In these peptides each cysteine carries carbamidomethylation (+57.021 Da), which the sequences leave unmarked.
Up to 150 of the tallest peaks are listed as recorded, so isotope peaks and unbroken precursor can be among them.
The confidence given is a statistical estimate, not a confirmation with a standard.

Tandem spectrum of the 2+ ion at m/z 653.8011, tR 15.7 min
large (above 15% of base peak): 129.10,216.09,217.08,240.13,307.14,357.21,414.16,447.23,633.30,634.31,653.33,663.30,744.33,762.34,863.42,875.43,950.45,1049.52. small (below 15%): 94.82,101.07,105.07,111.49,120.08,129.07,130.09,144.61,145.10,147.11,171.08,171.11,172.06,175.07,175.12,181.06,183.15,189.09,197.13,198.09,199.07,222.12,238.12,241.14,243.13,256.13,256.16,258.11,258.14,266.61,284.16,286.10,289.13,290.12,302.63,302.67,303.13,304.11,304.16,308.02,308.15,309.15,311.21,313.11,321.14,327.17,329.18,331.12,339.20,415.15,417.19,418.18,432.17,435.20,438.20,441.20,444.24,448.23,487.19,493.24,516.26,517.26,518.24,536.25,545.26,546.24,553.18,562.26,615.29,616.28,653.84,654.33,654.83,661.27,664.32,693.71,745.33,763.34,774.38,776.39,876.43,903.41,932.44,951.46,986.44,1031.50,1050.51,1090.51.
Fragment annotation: y1 +K at 147.11; y2 +C at 307.14; y3 +Q at 435.20; y4 +T at 536.25; y5 +P at 633.30; y6 +E at 762.34; y7 +I at 875.43; y9 +SQ at 1090.51; b2 +TD at 217.08; b3 +S at 304.11; b4 +Q at 432.17; b5 +I at 545.26; y1-H2O at 129.10; y1-NH3 at 130.09; y2-H2O at 289.13; y2-NH3 at 290.12; y3-H2O at 417.19; y3-NH3 at 418.18; y4-H2O at 518.24; y5-H2O at 615.29; y6-H2O at 744.33; y8-H2O^2 at 493.24; b2-H2O at 199.07; b3-H2O at 286.10; b4-H2O at 414.16; b4-NH3 at 415.15; a2 at 189.09; a5 at 517.26; int. PTQ-H2O at 309.15; int. DSQ-H2O at 313.11; int. PTQ at 327.17; int. SQI at 329.18; int. DSQ at 331.12; int. PTQC at 487.19; immonium Q at 101.07; y2 iso1 at 308.15; y5 iso1 at 634.31; y6-H2O iso1 at 745.33; y6 iso1 at 763.34; y7 iso1 at 876.43
Peptide matches:
#1 TDSQIEPTQCK, 0.99
Mass error: +0.4 ppm | Bond coverage: 9 of 10 | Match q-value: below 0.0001 | Order not shown by the fragments: T1-D2
Probable co-eluting peptide: EKVSSLTDGNTR (2+), giving y1 at 175.12; b2 at 258.14; b3 at 357.21; y4 at 447.23; y5 at 562.26; y6 at 663.30; y7 at 776.39; y8 at 863.42; y9 at 950.45; b10 at 1031.50; y10 at 1049.52

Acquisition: The sample under study is from Echinococcus multilocularis. Recorded for this sample: material: metacestode vesicle tissue; method: nanoLC C18, Q Exactive, data-dependent label-free. The proteins underwent trypsin digestion. Method used for fragmentation: HCD.